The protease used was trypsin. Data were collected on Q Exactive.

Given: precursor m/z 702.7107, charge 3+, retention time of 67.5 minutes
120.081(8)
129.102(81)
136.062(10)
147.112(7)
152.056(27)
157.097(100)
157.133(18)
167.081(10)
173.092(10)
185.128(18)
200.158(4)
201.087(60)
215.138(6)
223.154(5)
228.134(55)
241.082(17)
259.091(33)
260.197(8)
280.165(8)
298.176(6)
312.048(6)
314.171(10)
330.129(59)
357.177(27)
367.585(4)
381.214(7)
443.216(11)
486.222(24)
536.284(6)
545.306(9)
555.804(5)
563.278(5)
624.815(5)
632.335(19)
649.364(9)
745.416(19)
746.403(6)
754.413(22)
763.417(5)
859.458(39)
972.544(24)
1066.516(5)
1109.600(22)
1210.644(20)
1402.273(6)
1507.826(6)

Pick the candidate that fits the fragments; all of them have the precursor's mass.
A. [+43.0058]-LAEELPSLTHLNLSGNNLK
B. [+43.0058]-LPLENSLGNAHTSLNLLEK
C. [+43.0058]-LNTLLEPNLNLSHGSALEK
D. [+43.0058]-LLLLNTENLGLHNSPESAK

Answer: A
For the b and y ions, the match counts are 15 for A, 3 for B, 3 for C and 2 for D.

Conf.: 90%
Ions assigned: 129.102 a1, 147.112 y1, 157.097 b1, 173.092 AE-CO internal, 201.087 AE internal, 215.138 LT internal, 228.134 b2, 241.082 EE-H2O internal, 259.091 EE internal, 260.197 y2, 280.165 LPS-H2O internal, 298.176 LPS internal, 330.129 AEE internal, 357.177 b3, 443.216 AEEL internal, 486.222 b4, 536.284 PSLTH internal, 545.306 y5, 632.335 y6, 649.364 PSLTHL internal, 745.416 y7, 754.413 y14^2, 859.458 y8, 972.544 y9, 1109.600 y10, 1210.644 y11, 1507.826 y14